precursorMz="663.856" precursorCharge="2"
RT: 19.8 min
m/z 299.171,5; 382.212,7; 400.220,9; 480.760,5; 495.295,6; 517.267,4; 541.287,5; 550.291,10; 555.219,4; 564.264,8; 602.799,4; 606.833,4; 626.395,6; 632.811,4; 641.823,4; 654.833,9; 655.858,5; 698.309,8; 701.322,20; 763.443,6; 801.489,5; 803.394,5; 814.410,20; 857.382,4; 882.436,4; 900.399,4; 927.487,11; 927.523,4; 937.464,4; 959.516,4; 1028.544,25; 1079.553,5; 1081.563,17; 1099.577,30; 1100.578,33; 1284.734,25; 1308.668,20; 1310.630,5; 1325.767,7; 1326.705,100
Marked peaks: y5 (564.264) | y6 (701.322) | y7 (814.410) | y8 (927.487) | y9 (1028.544) | y10 (1099.577) | y10²⁺ (550.291) | y11²⁺ (606.833) | b3 (299.171) | b4 (400.220) | b6 (626.395) | b7 (763.443) | y10-H2O (1081.563) | y10-H2O²⁺ (541.287) | b4-H2O (382.212) | b5-H2O (495.295) | b9-H2O²⁺ (480.760) | p (1326.705) | y10 isotope (1100.578)
Peptide call: NIATLLHQSSDK (0.99)
Mods: none
Calculated mass: 1325.6939 Da
Explained intensity: 70%
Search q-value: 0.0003
Organism: Mus musculus
Measured neutral mass: 1325.697 Da

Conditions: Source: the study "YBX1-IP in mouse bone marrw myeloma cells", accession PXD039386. The sample was taken from Mus musculus. Recorded for this sample: material: bone marrow myeloma cells; treatment: immunoprecipitation with anti-YBX1 antibody; extract: YBX1 immunoprecipitate, in-gel trypsin digest. Proteins were subjected to digestion with trypsin. The peptide ions were fragmented by CID; the mass spectrometer was Q Exactive HF.